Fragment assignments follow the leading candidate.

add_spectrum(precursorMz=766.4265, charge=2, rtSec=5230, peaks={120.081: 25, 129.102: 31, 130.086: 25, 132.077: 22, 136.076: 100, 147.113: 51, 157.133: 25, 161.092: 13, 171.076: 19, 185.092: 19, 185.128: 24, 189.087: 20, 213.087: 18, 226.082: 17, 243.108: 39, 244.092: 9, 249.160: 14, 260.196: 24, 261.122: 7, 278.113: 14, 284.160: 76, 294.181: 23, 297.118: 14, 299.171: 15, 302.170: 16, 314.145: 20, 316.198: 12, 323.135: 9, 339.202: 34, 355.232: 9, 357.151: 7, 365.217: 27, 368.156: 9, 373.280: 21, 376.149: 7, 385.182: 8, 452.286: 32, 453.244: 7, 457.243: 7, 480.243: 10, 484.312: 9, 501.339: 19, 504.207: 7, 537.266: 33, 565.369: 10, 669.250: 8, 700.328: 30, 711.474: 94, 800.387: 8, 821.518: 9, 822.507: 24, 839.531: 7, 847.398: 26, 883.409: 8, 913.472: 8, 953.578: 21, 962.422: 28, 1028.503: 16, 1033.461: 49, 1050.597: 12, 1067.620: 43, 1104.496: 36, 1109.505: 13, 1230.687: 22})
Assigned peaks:
y1: 147.11
y2: 260.20
y3: 373.28
y4: 501.34
y6: 711.47
y7: 839.53
y8: 953.58
y9: 1067.62
y10: 1230.69
b2: 189.09
b3: 302.17
y1-H2O: 129.10
y1-NH3: 130.09
y4-NH3: 484.31
y7-NH3: 822.51
y9-NH3: 1050.60
b2-H2O: 171.08
b3-H2O: 284.16
a2: 161.09
int NQ: 243.11
int YN: 278.11
int QPI: 339.20
int IQL: 355.23
int NNQ: 357.15
int PIQL: 452.29
int NQPI: 453.24
int PIQLL: 565.37
immonium Y: 136.08
Leading candidate: STLYNNQPIQLLK - very high
Modifications: none
Monoisotopic mass: 1530.8406 Da
Share of listed intensity explained: 56%
Bond coverage: 10 of 12
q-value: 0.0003
Protein's organism: Sparus aurata
Order not shown by the fragments: S1-T2, P8-I9
Likely also present: LANQAADFYGDAFK/2 at m/z 765.86, with b2 185.13, y2 294.18, b3 299.17, y3 365.22, y4 480.24, y5 537.27, y6 700.33, y7 847.40, y8 962.42, y9 1033.46, y10 1104.50

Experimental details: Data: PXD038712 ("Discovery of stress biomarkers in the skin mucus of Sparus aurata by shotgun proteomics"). In terms of species, the sample is from Sparus aurata. Experimental condition: material: skin mucus; treatment: hypoxia. Cleavage enzyme: trypsin. Note that the instrument was Q Exactive.